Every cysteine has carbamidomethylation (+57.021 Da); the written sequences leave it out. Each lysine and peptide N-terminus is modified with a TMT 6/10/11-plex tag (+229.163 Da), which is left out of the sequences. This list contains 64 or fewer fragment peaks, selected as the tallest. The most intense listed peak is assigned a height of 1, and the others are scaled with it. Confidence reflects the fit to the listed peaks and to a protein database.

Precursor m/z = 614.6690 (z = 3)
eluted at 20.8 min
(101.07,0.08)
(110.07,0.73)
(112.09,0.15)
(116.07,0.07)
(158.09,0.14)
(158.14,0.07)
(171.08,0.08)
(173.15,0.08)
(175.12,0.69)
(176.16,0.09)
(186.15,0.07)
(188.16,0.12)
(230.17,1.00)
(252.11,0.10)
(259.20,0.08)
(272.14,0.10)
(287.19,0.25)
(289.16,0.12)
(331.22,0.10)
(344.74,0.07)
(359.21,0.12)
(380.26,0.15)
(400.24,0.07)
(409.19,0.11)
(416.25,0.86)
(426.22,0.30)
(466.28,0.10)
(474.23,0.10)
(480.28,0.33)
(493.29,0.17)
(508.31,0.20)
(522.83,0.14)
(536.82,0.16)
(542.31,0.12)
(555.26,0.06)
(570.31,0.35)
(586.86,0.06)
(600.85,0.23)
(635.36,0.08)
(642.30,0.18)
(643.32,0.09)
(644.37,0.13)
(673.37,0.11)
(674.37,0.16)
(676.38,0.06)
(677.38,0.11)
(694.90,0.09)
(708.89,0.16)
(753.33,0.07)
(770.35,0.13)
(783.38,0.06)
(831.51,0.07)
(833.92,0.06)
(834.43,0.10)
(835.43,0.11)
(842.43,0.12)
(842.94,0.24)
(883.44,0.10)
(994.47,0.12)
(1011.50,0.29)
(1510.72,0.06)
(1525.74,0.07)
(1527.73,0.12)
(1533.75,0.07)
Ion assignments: 175.12 -> y1 | 289.16 -> y2 | 426.22 -> y3 | 555.26 -> y4 | 642.30 -> y5 | 770.35 -> y6 | 883.44 -> y7 | 1011.50 -> y8 | 359.21 -> b1 | 416.25 -> b3 2+ | 480.28 -> b4 2+ | 536.82 -> b5 2+ | 600.85 -> b6 2+ | 644.37 -> b7 2+ | 708.89 -> b8 2+ | 158.09 -> y1-NH3 | 272.14 -> y2-NH3 | 409.19 -> y3-NH3 | 753.33 -> y6-NH3 | 994.47 -> y8-NH3 | 635.36 -> b7-H2O 2+ | 331.22 -> a1 | 252.11 -> int HN | 101.07 -> imm(Q) | 110.07 -> imm(H) | 112.09 -> imm(R-NH3) | 230.17 -> whole tag
Interpretation: EKDQLQSEHNR (prob. 99%)
Mass error: +3.0 ppm; Bond coverage: 9 of 10; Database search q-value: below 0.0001; Protein match: Beta-taxilin (Txlnb, Q8VBT1); Protein's organism: Mus musculus; Measured neutral mass: 1840.985 Da; Residues the ladder does not order: K2-D3

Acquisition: Biological source: Mus musculus. Sample conditions: material: skeletal muscle. The peptides come from proteins digested with trypsin. Mass spectrometer: Q Exactive HF.